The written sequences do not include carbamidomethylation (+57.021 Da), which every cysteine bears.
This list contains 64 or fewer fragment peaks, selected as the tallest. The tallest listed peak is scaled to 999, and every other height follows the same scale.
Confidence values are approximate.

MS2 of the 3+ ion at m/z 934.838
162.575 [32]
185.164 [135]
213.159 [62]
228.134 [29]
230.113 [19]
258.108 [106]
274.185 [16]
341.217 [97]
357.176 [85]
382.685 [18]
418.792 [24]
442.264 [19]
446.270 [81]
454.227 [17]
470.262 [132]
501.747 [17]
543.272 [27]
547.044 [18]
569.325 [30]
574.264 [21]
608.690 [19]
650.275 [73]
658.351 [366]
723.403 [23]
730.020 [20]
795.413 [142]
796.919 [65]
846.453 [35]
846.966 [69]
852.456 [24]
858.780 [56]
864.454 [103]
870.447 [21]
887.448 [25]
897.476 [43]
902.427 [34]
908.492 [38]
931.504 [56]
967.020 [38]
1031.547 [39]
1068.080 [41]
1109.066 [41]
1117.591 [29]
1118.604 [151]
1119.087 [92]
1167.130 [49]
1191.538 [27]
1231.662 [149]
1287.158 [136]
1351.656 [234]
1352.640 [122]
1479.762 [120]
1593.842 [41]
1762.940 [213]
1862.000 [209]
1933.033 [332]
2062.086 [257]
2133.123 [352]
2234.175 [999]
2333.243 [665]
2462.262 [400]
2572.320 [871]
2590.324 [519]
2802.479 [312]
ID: IVQEVTAEAVAVLKGEQELHPDTAVR (99%)
Modifications: none; Elemental formula: C122H204N34O41; Monoisotopic mass: 2801.4923 Da; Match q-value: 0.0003; Measured neutral mass: 2801.492 Da; Residues whose order the peaks leave open: I1-V2, G15-E18, P21-D22, T23-A24, V25-R26
Peak identities:
162.575 [32] none
185.164 [135] a(2)
213.159 [62] b(2)
228.134 [29] int. VQ
230.113 [19] int. QE-CO
258.108 [106] int. QE
274.185 [16] y(2)
341.217 [97] b(3)
357.176 [85] int. VQE
382.685 [18] none
418.792 [24] none
442.264 [19] a(4)
446.270 [81] y(4)
454.227 [17] none
470.262 [132] b(4)
501.747 [17] none
543.272 [27] none
547.044 [18] none
569.325 [30] b(5)
574.264 [21] none
608.690 [19] none
650.275 [73] none
658.351 [366] y(6)
723.403 [23] b(7)-H2O
730.020 [20] none
795.413 [142] y(7)
796.919 [65] y(14)^2
846.453 [35] y(15)^2
846.966 [69] none
852.456 [24] b(8)-H2O
858.780 [56] none
864.454 [103] none
870.447 [21] b(8)
887.448 [25] none
897.476 [43] none
902.427 [34] none
908.492 [38] y(8)
931.504 [56] y(17)^2
967.020 [38] y(18)^2
1031.547 [39] y(19)^2
1068.080 [41] none
1109.066 [41] y(21)-NH3^2
1117.591 [29] y(21)^2
1118.604 [151] none
1119.087 [92] none
1167.130 [49] y(22)^2
1191.538 [27] none
1231.662 [149] y(23)^2
1287.158 [136] y(24)-NH3^2
1351.656 [234] y(12)
1352.640 [122] none
1479.762 [120] y(13)
1593.842 [41] none
1762.940 [213] y(16)
1862.000 [209] y(17)
1933.033 [332] y(18)
2062.086 [257] y(19)
2133.123 [352] y(20)
2234.175 [999] y(21)
2333.243 [665] y(22)
2462.262 [400] y(23)
2572.320 [871] y(24)-H2O
2590.324 [519] y(24)
2802.479 [312] parent

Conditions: The sample comes from Carassius carassius. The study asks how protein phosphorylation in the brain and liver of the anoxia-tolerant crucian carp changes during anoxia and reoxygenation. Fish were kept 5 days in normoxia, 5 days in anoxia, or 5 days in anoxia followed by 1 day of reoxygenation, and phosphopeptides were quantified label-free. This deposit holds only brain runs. Recorded for this sample: material: brain; extract: phosphopeptides (TiO2 enrichment). Protein digestion was performed with trypsin. Mass spectrometer: Q Exactive.